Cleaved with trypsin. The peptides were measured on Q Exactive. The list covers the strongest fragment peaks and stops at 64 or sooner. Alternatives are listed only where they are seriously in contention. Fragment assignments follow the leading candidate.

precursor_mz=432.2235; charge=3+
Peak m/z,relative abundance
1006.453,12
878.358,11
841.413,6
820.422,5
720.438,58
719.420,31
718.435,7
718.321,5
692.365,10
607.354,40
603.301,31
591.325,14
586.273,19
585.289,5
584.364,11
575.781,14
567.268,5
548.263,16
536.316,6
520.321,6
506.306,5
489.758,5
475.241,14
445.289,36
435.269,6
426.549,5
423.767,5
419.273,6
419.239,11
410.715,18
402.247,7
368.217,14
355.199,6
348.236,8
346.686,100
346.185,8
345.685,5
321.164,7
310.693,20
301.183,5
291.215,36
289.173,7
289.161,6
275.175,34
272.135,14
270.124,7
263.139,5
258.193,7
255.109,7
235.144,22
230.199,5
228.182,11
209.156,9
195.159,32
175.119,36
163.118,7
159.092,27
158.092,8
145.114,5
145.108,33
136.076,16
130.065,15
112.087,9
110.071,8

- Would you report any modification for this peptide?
  Yes, as follows: an iTRAQ 4-plex tag on the N-terminus, an iTRAQ 4-plex tag on K1 and carbamidomethylation on C2.

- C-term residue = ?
  R = arginine.

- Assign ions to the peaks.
  175.12 = y1; 289.16 = y2; 475.24 = y3; 603.30 = y4; 718.32 = y5; 878.36 = y6; 209.16 = b1²⁺; 289.17 = b2²⁺; 692.37 = b3; 346.69 = b3²⁺; 820.42 = b4; 410.72 = b4²⁺; 158.09 = y1-NH3; 272.14 = y2-NH3; 585.29 = y4-H2O; 586.27 = y4-NH3; 426.55 = precursor-NH3³⁺; 112.09 = immonium R-NH3; 159.09 = immonium W; 145.11 = whole tag

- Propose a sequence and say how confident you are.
  [iTRAQ4plex]-K[iTRAQ4plex]C[Carbamidomethyl]DQWNR - near certain

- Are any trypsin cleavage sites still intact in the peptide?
  1 (after K1).

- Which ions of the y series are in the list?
  y1, y2, y3, y4, y5 and y6.

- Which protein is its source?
  Lactotransferrin (Ltf, P08071), residues 375 to 381.

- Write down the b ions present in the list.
  b1, b2, b3 and b4.